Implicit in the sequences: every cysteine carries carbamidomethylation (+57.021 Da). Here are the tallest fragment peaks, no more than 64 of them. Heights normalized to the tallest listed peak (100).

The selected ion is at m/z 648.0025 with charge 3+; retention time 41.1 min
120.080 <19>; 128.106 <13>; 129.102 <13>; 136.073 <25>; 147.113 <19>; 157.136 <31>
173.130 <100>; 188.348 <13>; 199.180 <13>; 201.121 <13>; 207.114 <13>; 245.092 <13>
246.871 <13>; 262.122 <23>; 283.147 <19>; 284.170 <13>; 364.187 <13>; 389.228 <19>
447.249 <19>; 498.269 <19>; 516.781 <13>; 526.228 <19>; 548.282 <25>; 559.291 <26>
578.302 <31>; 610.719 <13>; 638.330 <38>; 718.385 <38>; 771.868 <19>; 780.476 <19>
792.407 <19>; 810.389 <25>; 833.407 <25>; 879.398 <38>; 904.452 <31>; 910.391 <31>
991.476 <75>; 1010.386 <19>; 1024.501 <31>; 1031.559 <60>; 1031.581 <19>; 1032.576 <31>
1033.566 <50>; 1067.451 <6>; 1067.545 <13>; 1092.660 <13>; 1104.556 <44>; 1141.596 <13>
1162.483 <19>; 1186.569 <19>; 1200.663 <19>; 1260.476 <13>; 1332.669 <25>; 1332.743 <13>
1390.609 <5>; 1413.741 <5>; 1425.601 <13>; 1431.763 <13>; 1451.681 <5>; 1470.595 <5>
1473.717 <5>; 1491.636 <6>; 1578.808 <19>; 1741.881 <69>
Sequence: TVYFVDLLSADGITYHK 0.99
Theoretical neutral mass: 1940.9884 Da
From protein: LIM domain-containing protein (CEY00_Acc09111, A0A2R6RA04)
Observed mass: 1940.986 Da
Stretches of unproven order: T1-V2, D6-L7, G12-I13, T14-Y15
Marked peaks: 120.080 (imm F); 129.102 (y(1)-H2O); 136.073 (imm Y); 147.113 (y(1)); 173.130 (a(2)); 201.121 (b(2)); 284.170 (y(2)); 364.187 (b(3)); 548.282 (y(4)); 718.385 (y(6)); 833.407 (y(7)); 904.452 (y(8)); 991.476 (y(9)); 1104.556 (y(10)); 1332.669 (y(12)); 1413.741 (y(13)-H2O); 1431.763 (y(13)); 1578.808 (y(14)); 1741.881 (y(15))

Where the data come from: The biological material was derived from Actinidia chinensis. Sample conditions: material: extracellular vesicles from pollen; treatment: germinated pollen; medium: germination medium (10% sucrose, boric acid, calcium nitrate). The peptides come from proteins digested with trypsin. Instrument for these spectra: TripleTOF 6600.